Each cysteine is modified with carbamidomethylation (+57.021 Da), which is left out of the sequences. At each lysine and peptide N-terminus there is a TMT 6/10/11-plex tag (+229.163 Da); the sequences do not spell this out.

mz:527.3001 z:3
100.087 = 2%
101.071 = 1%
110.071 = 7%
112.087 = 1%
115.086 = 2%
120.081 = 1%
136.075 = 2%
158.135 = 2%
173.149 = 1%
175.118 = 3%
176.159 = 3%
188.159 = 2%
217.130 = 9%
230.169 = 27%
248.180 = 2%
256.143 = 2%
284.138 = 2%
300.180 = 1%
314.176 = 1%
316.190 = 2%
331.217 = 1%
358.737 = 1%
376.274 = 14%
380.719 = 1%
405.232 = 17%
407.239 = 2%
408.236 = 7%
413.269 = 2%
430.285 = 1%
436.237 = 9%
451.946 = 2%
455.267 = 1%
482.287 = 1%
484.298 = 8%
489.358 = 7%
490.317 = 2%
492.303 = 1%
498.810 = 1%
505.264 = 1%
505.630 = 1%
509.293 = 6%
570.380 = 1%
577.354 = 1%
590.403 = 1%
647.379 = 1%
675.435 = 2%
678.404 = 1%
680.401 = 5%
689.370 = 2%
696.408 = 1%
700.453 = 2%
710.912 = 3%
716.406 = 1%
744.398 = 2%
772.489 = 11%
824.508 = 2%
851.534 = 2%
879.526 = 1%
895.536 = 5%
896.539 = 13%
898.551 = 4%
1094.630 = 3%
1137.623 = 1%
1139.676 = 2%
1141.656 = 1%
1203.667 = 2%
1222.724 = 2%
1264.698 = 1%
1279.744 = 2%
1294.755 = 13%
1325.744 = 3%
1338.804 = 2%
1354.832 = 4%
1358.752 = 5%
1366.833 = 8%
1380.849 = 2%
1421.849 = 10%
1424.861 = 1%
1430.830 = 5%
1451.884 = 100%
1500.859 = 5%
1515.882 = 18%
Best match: M(ox)QM(ox)RPWLK (probable)
Modifications: oxidation on M1 and oxidation on M3 | Formula: C65[13C]8H120N16[15N]2O16S2 | Calculated monoisotopic mass: 1578.8780 Da | Mass error: +0.3 ppm | Matched intensity: 16% | Backbone bonds with an ion: 5 of 7 | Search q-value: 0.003 | Neutral mass: 1578.878 Da
Annotation: 230.169 (whole tag) | 376.274 (y1) | 772.489 (y4) | 489.358 (y2) | 675.435 (y3) | 744.398 (b4-64) | 112.087 (R-17 immonium) | 101.071 (Q immonium) | 505.264 (b2)

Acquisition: The biological material was derived from Nematostella vectensis. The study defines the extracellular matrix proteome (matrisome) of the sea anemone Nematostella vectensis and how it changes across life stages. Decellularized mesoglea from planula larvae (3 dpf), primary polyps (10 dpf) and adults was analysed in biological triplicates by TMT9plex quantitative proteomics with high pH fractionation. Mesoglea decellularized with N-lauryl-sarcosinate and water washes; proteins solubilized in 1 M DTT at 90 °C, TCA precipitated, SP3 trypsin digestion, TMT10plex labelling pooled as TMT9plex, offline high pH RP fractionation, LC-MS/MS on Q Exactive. Recorded for this sample: material: decellularized mesoglea (extracellular matrix). Proteins were subjected to digestion with trypsin. Measurements were performed with Q Exactive as the instrument.